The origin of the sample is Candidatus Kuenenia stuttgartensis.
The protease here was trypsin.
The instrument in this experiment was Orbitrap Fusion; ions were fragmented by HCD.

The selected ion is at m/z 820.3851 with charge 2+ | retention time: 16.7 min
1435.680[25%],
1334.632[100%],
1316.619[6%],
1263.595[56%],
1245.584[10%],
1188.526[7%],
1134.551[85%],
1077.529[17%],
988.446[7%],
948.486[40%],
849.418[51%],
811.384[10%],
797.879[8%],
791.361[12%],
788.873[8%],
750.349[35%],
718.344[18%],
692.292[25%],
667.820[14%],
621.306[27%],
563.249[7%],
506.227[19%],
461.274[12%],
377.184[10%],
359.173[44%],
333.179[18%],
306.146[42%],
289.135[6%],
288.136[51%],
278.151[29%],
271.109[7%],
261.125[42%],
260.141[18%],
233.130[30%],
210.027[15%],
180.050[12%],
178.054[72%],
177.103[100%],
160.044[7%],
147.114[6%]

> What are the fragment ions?
y1 +K at 147.114, y3 +GE at 333.179, y4 +K at 461.274, y5 +C(cam) at 621.306, y6 +E at 750.349, y7 +V at 849.418, y8 +V at 948.486, y9 +E at 1077.529, y10 +G at 1134.551, y11 +E at 1263.595, y12 +A at 1334.632, y12 2+ at 667.820, y13 +T at 1435.680, y13 2+ at 718.344, b2 +(cam)-FT at 306.146, b3 +A at 377.184, b4 +E at 506.227, b5 +G at 563.249, b6 +E at 692.292, b7 +V at 791.361, y11-H2O at 1245.584, y12-H2O at 1316.619, b2-H2O at 288.136, b3-H2O at 359.173, a1 at 177.103, a2 at 278.151, precursor-H2O 2+ at 811.384, internal-C(cam)K at 289.135

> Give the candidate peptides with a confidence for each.
#1 (cam)-FTAEGEVVEC(cam)KGEK - very likely